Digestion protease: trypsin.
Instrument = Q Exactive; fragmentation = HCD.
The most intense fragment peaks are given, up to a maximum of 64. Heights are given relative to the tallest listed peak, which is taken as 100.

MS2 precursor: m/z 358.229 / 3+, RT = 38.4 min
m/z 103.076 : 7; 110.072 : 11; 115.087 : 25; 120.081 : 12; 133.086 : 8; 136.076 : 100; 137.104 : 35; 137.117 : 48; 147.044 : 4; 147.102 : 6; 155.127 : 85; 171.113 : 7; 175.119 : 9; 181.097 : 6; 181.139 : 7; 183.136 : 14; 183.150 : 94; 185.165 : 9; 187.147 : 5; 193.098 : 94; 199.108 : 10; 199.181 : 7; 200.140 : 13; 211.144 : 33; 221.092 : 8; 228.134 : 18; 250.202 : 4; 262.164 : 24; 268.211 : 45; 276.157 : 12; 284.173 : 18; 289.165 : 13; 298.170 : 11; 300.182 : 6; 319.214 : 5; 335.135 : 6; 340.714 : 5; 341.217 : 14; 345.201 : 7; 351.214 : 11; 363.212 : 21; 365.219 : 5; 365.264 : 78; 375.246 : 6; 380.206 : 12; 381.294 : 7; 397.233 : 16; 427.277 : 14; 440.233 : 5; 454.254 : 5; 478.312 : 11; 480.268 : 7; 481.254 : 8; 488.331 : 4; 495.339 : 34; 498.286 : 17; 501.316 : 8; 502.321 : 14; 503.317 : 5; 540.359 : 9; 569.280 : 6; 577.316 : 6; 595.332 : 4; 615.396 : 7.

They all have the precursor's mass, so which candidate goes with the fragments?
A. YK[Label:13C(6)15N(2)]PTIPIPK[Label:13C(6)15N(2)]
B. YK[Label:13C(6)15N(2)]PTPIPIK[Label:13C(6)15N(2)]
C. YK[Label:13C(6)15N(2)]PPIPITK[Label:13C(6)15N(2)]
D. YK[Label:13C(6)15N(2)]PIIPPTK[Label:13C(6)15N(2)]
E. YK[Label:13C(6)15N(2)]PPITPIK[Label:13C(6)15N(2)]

B
How many b and y ions match? 6 for A, 9 for B, 3 for C, 3 for D and 6 for E.

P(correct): 0.99
Ion assignments:
Y immonium 136.076
y1 155.127
y3 365.264
y1-H2O 137.117
y2 268.211
b4 498.286
b3 397.233
y3++ 183.136
b5-H2O++ 289.165
b3-NH3 380.206
b5++ 298.170
b4-NH3 481.254
b4-H2O 480.268
b2 300.182
b5 595.332
y2-H2O 250.202